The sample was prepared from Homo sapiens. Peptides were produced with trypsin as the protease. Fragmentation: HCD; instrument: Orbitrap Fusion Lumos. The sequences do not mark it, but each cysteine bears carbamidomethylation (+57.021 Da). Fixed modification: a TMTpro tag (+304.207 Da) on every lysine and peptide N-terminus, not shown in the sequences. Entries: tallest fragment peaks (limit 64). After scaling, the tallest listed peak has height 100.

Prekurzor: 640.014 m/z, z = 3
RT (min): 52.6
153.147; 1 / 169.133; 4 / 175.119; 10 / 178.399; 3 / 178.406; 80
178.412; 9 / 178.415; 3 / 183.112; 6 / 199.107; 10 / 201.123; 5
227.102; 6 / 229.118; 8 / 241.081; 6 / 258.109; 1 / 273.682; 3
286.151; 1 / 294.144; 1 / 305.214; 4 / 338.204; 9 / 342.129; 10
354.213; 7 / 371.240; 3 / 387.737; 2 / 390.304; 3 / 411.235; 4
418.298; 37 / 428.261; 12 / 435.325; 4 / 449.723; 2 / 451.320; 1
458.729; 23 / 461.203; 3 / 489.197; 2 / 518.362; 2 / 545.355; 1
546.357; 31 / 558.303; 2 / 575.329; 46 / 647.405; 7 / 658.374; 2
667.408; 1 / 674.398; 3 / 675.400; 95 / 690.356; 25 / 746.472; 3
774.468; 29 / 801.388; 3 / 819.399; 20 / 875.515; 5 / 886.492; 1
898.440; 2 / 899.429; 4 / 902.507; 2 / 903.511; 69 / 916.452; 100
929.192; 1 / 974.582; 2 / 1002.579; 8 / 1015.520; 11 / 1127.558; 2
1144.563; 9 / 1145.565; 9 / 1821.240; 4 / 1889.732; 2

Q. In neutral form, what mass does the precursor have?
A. In daltons, 1917.020, from (m/z − 1.00728) × 3.

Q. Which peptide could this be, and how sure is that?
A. LQEVEVPEDFGPVR (confidence 0.99)

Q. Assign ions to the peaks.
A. y8 (916.452), b3 (675.400), b5 (903.511), y5 (575.329), b1 (418.298), b2 (546.357), b4 (774.468), y6 (690.356), y8^2 (458.729), y7 (819.399), y4 (428.261), y9 (1015.520), int. PE-CO (199.107), int. PED (342.129), y1 (175.119), y10 M+1 (1145.565), y10 (1144.563), int. EV (229.118), b6 (1002.579), a3 (647.405), y3-NH3 (354.213), int. PE (227.102), int. EV-CO (201.123), a5 (875.515), cleaved tag (305.214), y4-NH3 (411.235), y8-NH3 (899.429), y3 (371.240), a1 (390.304), a4 (746.472), y7-H2O (801.388), y5-NH3 (558.303), y8-H2O (898.440), y8-H2O^2 (449.723), int. PEDF (489.197), a2 (518.362), a6 (974.582), b3-NH3 (658.374), int. QE (258.109), b5-NH3 (886.492)

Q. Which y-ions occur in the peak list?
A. y1, y3, y4, y5, y6, y7, y8, y9 and y10.

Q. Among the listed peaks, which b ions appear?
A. b1, b2, b3, b4, b5 and b6.

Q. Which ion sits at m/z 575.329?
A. That peak, m/z 575.329, is y5: the last 5 residues (FGPVR), charge 1+.

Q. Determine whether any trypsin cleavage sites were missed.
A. There are none.